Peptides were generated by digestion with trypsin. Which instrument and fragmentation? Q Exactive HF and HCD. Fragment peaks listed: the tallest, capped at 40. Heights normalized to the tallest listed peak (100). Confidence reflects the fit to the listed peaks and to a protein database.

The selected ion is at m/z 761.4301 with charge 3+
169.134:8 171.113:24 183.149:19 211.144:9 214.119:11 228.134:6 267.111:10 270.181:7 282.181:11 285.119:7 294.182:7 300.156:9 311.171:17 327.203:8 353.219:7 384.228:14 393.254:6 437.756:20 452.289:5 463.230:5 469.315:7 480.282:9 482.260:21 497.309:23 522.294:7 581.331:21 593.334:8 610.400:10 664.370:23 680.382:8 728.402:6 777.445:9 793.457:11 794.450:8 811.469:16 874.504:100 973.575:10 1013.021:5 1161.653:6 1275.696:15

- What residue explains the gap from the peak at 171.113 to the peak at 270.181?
  A difference of 99.068 is observed; it matches valine (V), residue mass 99.068.

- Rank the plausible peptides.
  AVVNIISNPVNSTVPIAAEVFK
P(correct): 99%

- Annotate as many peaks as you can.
  b(2) 171.113
int. PI-28 183.149
int. PI 211.144
int. VN 214.119
int. NI 228.134
b(3) 270.181
int. PIA 282.181
y(2) 294.182
int. AEV 300.156
int. NPV 311.171
int. VNI 327.203
int. PIAA 353.219
b(4) 384.228
y(3) 393.254
y(8)^2+ 437.756
a(5) 469.315
b(5)-17 480.282
int. PIAAE 482.260
b(5) 497.309
y(4) 522.294
y(11)^2+ 581.331
y(5) 593.334
b(6) 610.400
y(6) 664.370
y(7) 777.445
b(8)-18 793.457
b(8)-17 794.450
b(8) 811.469
y(8) 874.504
y(9) 973.575
y(11) 1161.653
y(12) 1275.696

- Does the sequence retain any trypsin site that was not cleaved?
  None.

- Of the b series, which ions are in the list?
  b2, b3, b4, b5, b6 and b8.

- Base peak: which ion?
  The annotation at m/z 874.504 is y(8), which stands for the last 8 residues (PIAAEVFK), charge 1+.

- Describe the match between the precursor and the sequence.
  Computed m/z 761.4300, giving +0.1 ppm error.